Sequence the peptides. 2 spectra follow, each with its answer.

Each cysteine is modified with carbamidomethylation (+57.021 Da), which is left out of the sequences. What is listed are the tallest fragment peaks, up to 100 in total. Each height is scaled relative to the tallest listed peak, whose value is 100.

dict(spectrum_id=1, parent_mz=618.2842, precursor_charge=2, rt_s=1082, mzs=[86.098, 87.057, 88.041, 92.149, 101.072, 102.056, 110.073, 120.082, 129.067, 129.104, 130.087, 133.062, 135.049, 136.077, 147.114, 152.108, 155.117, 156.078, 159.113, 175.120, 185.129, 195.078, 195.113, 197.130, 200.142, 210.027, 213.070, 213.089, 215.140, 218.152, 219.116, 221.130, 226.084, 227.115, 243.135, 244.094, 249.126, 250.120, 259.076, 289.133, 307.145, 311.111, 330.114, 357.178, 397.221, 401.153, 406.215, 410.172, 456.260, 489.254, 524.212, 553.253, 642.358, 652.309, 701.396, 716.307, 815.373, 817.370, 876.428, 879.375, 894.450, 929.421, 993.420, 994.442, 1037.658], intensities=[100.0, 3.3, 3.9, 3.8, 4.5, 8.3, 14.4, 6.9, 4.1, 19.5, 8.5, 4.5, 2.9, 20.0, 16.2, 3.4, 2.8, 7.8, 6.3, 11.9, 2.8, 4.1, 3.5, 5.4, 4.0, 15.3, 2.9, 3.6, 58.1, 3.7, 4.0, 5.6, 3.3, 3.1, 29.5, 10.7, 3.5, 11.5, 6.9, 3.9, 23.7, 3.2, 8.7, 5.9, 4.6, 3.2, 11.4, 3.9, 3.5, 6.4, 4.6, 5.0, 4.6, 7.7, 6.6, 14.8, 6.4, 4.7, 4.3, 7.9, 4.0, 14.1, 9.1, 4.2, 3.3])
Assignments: y1 +K 147.114, y2 +C 307.145, y3 +V 406.215, y4 +M[Oxidation] 553.253, y5 +Y 716.307, y6 +Y 879.375, y7 +N 993.420, b2 +LE 243.135, b3 +N 357.178, b7 929.421, y1-H2O 129.104, y1-NH3 130.087, y2-H2O 289.133, y4-CH4SO 489.254, a2 215.140, int EN-H2O 226.084, int EN 244.094, imm. L/I 86.098, imm. N 87.057, imm. E 102.056, imm. Y 136.077
Plausible peptides:
* LENYYM[Oxidation]VCK (99%)
Precursor mass error: +14.2 ppm

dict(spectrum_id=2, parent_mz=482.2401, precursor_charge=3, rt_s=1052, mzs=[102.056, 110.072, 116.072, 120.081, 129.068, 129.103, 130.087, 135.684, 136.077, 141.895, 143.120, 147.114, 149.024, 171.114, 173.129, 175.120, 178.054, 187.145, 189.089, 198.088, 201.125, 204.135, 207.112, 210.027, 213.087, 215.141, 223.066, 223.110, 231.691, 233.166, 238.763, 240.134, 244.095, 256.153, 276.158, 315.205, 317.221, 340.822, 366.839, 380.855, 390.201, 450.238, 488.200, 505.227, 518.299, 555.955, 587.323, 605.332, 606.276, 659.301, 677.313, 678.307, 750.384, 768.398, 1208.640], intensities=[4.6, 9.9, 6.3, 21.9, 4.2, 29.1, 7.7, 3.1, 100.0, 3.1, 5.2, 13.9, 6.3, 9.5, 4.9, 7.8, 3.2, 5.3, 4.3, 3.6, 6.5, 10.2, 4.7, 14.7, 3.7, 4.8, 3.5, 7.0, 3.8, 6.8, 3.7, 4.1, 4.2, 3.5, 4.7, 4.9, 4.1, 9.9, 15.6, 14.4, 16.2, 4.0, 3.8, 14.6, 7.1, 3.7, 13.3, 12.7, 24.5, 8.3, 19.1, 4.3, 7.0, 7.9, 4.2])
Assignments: y1 +K 147.114, y2 +E 276.158, y3 +N 390.201, y4 +D 505.227, y5 +T 606.276, y6 +A 677.313, b4 518.299, b5 +S 605.332, b6 +Y 768.398, y1-H2O 129.103, y1-NH3 130.087, y4-NH3 488.200, y6-H2O 659.301, b5-H2O 587.323, b6-H2O 750.384, int NE 244.095, imm. E 102.056, imm. F 120.081, imm. Y 136.077
Plausible peptides:
* KFLESYATDNEK (99%)
Precursor mass error: +7.1 ppm

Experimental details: The protein sample was treated with trypsin for digestion. What were the spectra measured on? Q Exactive.